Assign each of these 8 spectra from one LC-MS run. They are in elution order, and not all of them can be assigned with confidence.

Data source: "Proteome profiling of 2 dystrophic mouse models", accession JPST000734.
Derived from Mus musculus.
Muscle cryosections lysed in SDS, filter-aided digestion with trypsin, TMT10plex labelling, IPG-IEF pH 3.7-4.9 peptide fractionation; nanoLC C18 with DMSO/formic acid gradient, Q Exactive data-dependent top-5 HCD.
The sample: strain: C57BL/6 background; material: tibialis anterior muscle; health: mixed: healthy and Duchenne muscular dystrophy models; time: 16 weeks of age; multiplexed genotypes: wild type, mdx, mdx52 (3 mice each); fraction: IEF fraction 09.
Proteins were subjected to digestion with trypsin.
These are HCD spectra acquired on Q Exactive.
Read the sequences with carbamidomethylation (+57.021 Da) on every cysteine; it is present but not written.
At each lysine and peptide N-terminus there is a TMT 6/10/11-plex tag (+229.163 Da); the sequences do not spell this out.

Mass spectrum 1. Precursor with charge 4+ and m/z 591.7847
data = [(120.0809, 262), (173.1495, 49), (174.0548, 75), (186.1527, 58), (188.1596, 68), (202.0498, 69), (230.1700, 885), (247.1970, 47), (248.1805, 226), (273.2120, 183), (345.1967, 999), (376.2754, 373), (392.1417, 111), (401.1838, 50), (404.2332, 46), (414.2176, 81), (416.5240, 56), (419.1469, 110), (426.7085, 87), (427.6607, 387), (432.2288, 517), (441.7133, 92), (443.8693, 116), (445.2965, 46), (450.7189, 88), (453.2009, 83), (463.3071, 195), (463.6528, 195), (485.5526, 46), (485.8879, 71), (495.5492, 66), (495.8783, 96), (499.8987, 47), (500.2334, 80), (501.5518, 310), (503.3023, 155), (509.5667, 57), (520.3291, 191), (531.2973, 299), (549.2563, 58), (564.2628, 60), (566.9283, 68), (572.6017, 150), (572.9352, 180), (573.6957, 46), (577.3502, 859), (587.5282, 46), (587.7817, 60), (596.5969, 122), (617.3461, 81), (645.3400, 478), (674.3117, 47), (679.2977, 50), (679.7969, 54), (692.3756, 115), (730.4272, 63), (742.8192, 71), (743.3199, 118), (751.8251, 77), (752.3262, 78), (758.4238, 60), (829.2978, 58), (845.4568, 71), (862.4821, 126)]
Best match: DSM[Oxidation]EVQ[Deamidated]WHEPVSDGGSK at M+1 - 65%; alternatively something else - 35%
Fragment matches: 230.1700 is cleaved tag, 345.1967 is b1, 376.2754 is y1, 404.2332 is a2, 414.2176 is b2-H2O, 432.2288 is b2, 445.2965 is y2-H2O, 463.3071 is y2, 503.3023 is y3-NH3, 520.3291 is y3, 577.3502 is y4, 692.3756 is y5

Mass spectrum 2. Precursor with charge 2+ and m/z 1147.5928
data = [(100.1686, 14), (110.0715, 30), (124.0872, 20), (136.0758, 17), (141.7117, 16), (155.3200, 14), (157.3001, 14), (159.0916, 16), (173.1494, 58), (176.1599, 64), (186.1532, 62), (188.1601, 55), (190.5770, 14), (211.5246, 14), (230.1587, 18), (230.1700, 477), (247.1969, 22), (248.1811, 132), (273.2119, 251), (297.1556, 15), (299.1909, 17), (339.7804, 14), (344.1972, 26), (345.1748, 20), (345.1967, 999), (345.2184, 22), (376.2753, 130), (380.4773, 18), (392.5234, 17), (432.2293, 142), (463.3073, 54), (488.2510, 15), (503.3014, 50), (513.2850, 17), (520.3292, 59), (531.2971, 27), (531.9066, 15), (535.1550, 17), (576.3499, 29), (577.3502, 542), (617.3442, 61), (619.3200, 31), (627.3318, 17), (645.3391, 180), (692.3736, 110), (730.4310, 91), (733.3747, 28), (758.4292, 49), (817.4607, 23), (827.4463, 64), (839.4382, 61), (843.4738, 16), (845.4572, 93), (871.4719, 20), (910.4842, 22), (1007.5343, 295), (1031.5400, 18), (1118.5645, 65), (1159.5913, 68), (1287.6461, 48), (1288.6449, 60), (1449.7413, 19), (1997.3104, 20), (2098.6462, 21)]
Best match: N[Deamidated]SVNLSWQQPAFDGGSK - 99%
Calculated monoisotopic mass: 2293.1745 Da
Precursor error: -1.5 ppm
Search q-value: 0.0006
Organism: Mus musculus
Fragment matches: 159.0916 is imm. W, 230.1700 is cleaved tag, 297.1556 is QPA internal, 345.1967 is b1, 376.2753 is y1, 432.2293 is b2, 463.3073 is y2, 503.3014 is a3, 513.2850 is b3-H2O, 520.3292 is y3, 531.2971 is b3, 577.3502 is y4, 617.3442 is a4, 627.3318 is b4-H2O, 645.3391 is b4, 692.3736 is y5, 730.4310 is a5, 758.4292 is b5, 817.4607 is a6, 827.4463 is b6-H2O, 839.4382 is y6, 845.4572 is b6, 910.4842 is y7, 1007.5343 is y8, 1031.5400 is b7, 1118.5645 is y9-NH3, 1159.5913 is b8, 1287.6461 is b9, 1288.6449 is b9 M+1, 1449.7413 is y11

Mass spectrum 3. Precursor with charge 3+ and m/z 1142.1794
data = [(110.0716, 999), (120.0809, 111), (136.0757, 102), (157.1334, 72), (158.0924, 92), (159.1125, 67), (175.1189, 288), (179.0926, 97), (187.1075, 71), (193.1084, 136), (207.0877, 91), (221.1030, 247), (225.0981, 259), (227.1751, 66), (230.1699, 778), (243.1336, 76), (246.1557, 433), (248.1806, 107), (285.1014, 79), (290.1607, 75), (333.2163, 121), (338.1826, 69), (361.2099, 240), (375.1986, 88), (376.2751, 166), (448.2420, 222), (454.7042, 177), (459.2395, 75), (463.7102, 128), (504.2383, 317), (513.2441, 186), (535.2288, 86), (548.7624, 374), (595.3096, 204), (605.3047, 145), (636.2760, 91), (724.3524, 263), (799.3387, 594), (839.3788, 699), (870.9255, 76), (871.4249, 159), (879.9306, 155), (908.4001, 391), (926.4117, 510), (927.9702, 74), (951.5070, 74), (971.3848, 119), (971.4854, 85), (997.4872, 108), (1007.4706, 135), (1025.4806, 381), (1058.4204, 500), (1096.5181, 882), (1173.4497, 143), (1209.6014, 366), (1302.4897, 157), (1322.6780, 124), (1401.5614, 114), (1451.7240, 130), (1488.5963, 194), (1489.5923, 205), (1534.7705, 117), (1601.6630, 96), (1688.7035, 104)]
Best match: MSFEDSVAILEM[Oxidation]HSLSVEDSGDYTCEAR at M+1 - 95%
Calculated monoisotopic mass: 3422.5155 Da
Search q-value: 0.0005
Organism: Mus musculus
Fragment matches: 110.0716 is imm. H, 120.0809 is imm. F, 136.0757 is imm. Y, 158.0924 is y1-NH3, 159.1125 is SV-CO internal, 175.1189 is y1, 187.1075 is SV internal, 207.0877 is HS-H2O internal, 225.0981 is HS internal, 227.1751 is IL internal, 230.1699 is cleaved tag, 243.1336 is LE internal, 246.1557 is y2, 285.1014 is M[Oxidation]H internal, 333.2163 is a1, 338.1826 is HSL internal, 361.2099 is b1, 375.1986 is y3, 448.2420 is b2, 535.2288 is y4, 595.3096 is b3, 636.2760 is y5, 724.3524 is b4, 799.3387 is y6, 839.3788 is b5, 908.4001 is b6-H2O, 926.4117 is b6, 971.3848 is y8, 997.4872 is a7, 1007.4706 is b7-H2O, 1025.4806 is b7, 1058.4204 is y9, 1096.5181 is b8, 1173.4497 is y10, 1209.6014 is b9, 1302.4897 is y11, 1322.6780 is b10, 1401.5614 is y12, 1451.7240 is b11, 1488.5963 is y13, 1489.5923 is y13 M+1, 1534.7705 is b12-CH4SO, 1601.6630 is y14, 1688.7035 is y15

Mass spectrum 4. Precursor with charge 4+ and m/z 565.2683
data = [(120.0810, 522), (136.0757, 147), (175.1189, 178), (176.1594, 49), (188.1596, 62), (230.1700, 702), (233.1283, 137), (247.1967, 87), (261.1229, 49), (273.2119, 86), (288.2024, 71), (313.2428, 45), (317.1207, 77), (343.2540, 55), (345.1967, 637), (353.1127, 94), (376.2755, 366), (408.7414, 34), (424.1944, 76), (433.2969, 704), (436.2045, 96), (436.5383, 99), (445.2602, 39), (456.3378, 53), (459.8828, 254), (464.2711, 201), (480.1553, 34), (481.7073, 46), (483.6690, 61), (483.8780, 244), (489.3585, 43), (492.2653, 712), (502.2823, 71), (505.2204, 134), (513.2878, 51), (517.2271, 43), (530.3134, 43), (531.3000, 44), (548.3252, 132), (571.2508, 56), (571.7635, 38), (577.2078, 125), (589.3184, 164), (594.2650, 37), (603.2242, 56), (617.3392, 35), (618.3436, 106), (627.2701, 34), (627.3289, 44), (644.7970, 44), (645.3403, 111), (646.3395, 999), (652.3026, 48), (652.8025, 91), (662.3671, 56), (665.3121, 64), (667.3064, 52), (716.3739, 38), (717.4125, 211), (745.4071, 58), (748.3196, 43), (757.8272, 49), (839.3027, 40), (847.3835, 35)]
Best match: not identified

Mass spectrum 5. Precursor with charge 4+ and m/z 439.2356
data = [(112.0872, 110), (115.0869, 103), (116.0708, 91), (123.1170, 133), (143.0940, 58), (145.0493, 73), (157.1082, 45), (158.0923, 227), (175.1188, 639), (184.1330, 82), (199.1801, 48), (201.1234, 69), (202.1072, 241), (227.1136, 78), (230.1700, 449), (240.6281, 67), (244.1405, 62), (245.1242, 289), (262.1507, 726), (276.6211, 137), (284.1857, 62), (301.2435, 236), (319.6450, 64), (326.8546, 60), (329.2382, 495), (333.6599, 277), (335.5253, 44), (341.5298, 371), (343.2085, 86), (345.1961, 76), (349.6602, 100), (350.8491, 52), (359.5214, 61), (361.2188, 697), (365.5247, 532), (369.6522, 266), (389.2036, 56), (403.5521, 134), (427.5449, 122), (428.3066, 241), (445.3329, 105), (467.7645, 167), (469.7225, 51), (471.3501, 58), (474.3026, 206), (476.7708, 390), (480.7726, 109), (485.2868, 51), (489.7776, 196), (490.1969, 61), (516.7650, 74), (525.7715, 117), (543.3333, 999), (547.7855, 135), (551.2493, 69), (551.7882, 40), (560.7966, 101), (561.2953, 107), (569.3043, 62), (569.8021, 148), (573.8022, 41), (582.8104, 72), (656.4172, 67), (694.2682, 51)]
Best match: VVDLLATDADIVSR with a calcium ion in place of two protons (+37.947 Da); the site is not settled - 90%
Organism: Mus musculus
Fragment matches: 112.0872 is imm. R-NH3, 157.1082 is y1-H2O, 158.0923 is y1-NH3, 175.1188 is y1, 230.1700 is cleaved tag, 244.1405 is y2-H2O, 245.1242 is y2-NH3, 262.1507 is y2, 301.2435 is a1, 329.2382 is b1, 343.2085 is y3-H2O, 349.6602 is y6²⁺, 361.2188 is y3, 428.3066 is b2, 474.3026 is y4, 543.3333 is b3, 656.4172 is b4

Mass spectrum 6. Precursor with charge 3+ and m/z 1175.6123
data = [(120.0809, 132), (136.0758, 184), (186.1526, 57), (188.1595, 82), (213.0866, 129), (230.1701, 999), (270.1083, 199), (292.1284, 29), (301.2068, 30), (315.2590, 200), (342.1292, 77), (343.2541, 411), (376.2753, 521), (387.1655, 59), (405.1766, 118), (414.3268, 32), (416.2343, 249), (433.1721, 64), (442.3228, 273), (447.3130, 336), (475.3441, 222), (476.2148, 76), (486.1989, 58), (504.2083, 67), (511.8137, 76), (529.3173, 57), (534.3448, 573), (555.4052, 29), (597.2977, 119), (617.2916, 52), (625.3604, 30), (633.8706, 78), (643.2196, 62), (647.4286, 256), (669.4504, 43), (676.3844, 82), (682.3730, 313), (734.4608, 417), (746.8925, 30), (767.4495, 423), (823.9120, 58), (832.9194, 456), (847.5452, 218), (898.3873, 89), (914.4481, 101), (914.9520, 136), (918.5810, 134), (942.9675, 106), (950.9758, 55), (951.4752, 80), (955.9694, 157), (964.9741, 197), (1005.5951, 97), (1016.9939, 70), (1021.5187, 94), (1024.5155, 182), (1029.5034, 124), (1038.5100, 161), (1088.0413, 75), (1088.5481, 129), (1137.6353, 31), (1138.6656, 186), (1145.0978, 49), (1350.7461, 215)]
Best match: LVID[Dehydrated]DVRPEDEGDYTFVPDGYALSLSAK - 45%; alternatively LVIDD[Dehydrated]VRPEDEGDYTFVPDGYALSLSAK - 45%
The fragments leave the site open.
Organism: Mus musculus
Fragment matches (top candidate): 120.0809 is imm. F, 136.0758 is imm. Y, 213.0866 is PD internal, 230.1701 is cleaved tag, 270.1083 is PDG internal, 292.1284 is GYA internal, 315.2590 is a1, 342.1292 is PED internal, 343.2541 is b1, 376.2753 is y1, 414.3268 is a2, 433.1721 is PDGY internal, 442.3228 is b2, 447.3130 is y2, 504.2083 is PDGYA internal, 511.8137 is b7²⁺, 534.3448 is y3, 555.4052 is b3, 617.2916 is PDGYAL internal, 643.2196 is PEDEGD internal, 647.4286 is y4, 682.3730 is b10²⁺, 734.4608 is y5, 746.8925 is b11²⁺, 767.4495 is b5, 823.9120 is b13-H2O²⁺, 832.9194 is b13²⁺, 847.5452 is y6, 914.4481 is b14²⁺, 914.9520 is b14²⁺ M+1, 918.5810 is y7, 955.9694 is b15-H2O²⁺, 964.9741 is b15²⁺, 1005.5951 is b7-NH3, 1029.5034 is b16-H2O²⁺, 1038.5100 is b16²⁺, 1088.0413 is b17²⁺, 1088.5481 is b17²⁺ M+1, 1138.6656 is y9, 1350.7461 is y11

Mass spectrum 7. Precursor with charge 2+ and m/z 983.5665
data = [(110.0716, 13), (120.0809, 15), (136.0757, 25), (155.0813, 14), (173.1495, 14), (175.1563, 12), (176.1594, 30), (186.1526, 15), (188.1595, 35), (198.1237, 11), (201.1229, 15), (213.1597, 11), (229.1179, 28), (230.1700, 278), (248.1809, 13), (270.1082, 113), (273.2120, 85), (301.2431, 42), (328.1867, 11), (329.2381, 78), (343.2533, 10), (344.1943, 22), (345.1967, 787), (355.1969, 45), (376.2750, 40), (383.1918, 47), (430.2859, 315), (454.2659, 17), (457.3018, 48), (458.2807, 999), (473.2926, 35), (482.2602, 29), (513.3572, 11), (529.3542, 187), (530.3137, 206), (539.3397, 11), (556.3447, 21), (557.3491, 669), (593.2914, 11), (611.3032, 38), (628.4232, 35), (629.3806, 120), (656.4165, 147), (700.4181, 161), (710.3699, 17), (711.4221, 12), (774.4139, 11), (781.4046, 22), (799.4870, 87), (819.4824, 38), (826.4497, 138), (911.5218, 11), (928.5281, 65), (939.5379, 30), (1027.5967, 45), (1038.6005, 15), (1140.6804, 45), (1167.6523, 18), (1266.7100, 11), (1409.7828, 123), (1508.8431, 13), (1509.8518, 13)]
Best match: DIVPGDIVEVAVGD[Dehydrated]K - 90%
Calculated monoisotopic mass: 1965.1188 Da
Precursor error: -0.2 ppm
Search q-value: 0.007
Fragment matches: 155.0813 is PG internal, 201.1229 is DI-CO internal, 213.1597 is IV internal, 229.1179 is DI internal, 230.1700 is cleaved tag, 270.1082 is PGD internal, 328.1867 is DIV internal, 345.1967 is b1, 376.2750 is y1, 383.1918 is PGDI internal, 430.2859 is a2, 458.2807 is b2, 473.2926 is y2, 482.2602 is PGDIV internal, 529.3542 is a3, 530.3137 is y3, 539.3397 is b3-H2O, 557.3491 is b3, 611.3032 is PGDIVE internal, 629.3806 is y4, 700.4181 is y5, 711.4221 is b5, 799.4870 is y6, 826.4497 is b6, 928.5281 is y7, 939.5379 is b7, 1027.5967 is y8, 1038.6005 is b8, 1140.6804 is y9, 1167.6523 is b9, 1266.7100 is b10, 1409.7828 is y12, 1508.8431 is y13, 1509.8518 is y13 M+1

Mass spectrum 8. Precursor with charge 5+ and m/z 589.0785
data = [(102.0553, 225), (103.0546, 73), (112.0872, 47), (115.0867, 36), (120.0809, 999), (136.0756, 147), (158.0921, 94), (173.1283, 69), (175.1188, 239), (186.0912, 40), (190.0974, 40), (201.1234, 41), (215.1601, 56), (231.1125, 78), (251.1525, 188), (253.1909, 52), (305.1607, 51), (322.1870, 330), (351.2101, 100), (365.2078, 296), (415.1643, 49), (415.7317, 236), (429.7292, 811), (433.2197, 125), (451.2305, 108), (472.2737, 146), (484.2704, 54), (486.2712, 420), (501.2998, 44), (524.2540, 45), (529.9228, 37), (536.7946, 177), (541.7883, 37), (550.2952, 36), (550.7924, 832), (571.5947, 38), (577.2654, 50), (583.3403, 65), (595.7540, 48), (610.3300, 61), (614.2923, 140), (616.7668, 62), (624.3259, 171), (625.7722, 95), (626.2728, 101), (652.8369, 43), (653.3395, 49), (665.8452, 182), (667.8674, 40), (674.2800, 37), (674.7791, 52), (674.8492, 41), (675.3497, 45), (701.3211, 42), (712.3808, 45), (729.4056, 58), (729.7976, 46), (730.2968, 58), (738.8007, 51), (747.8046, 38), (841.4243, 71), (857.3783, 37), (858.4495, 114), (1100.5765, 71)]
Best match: RDVEELEFTVEDLIEGGEYEFR plus a calcium ion in place of two protons (+37.947 Da), site not determined - 90%
Organism: Mus musculus
Fragment matches: 102.0553 is imm. E, 112.0872 is imm. R-NH3, 120.0809 is imm. F, 136.0756 is imm. Y, 158.0921 is y1-NH3, 173.1283 is TV-CO internal, 175.1188 is y1, 201.1234 is TV internal, 251.1525 is b2²⁺, 305.1607 is y2-NH3, 322.1870 is y2, 365.2078 is b4²⁺, 429.7292 is b5²⁺, 433.2197 is y3-H2O, 451.2305 is y3, 484.2704 is b2-NH3, 486.2712 is b6²⁺, 501.2998 is b2, 541.7883 is b7-H2O²⁺, 550.7924 is b7²⁺, 583.3403 is b3-NH3, 614.2923 is y4, 616.7668 is y10-H2O²⁺, 624.3259 is b8²⁺, 625.7722 is y10²⁺, 626.2728 is y10²⁺ M+1, 665.8452 is b9-H2O²⁺, 674.2800 is y11-H2O²⁺, 674.7791 is y11-H2O²⁺ M+1, 674.8492 is b9²⁺, 675.3497 is b9²⁺ M+1, 712.3808 is b4-NH3, 729.4056 is b4, 738.8007 is y12-H2O²⁺, 747.8046 is y12²⁺, 841.4243 is b5-NH3, 857.3783 is y7, 858.4495 is b5, 1100.5765 is b7